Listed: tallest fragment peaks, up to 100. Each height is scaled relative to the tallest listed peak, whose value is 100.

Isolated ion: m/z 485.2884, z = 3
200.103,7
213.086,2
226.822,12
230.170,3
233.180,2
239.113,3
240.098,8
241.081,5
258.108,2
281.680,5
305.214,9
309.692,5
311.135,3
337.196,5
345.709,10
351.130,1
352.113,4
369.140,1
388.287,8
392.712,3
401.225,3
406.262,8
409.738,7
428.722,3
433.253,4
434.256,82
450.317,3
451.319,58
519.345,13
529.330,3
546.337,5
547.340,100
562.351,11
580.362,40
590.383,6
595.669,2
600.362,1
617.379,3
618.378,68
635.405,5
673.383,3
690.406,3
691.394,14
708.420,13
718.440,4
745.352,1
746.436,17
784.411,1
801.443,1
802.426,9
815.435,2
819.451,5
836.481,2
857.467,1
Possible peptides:
  (+304.21)-EIAQQEK(+304.21) (prob. 99%)
Calculated mass: 1452.8433 Da | Precursor mass error: +0.0 ppm | Share of listed intensity explained: 83% | Backbone bonds with an ion: 6 of 6 | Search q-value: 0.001 | Protein: Uncharacterized protein (Bd2030, Q6MLI0) | Residues: 59-65 | Taxon: Bdellovibrio bacteriovorus | Neutral mass: 1452.843 Da
Peak identities: 200.103 int. AQ, 240.098 int. QE-H2O, 258.108 int. QE, 281.680 y2-H2O^2, 305.214 intact tag, 345.709 y3-H2O^2, 406.262 a1, 409.738 y4-H2O^2, 434.256 b1, 451.319 y1, 519.345 a2, 529.330 b2-H2O, 547.340 b2, 562.351 y2-H2O, 580.362 y2, 590.383 a3, 600.362 b3-H2O, 618.378 b3, 690.406 y3-H2O, 691.394 y3-NH3, 708.420 y3, 718.440 a4, 746.436 b4, 819.451 y4-NH3, 836.481 y4, 857.467 b5-NH3

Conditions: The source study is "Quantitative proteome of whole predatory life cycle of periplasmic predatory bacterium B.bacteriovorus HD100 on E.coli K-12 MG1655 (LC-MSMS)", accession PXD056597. Species: Bdellovibrio bacteriovorus HD100. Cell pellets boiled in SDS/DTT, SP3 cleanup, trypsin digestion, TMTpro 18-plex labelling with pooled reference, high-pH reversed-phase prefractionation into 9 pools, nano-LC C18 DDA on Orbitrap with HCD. Recorded for this sample: strain: HD100 and K-12 MG1655; material: cell pellet; genotype: wild type; medium: Ca/HEPES buffer. Proteins were proteolysed with trypsin. Acquisition instrument: Orbitrap Fusion Lumos.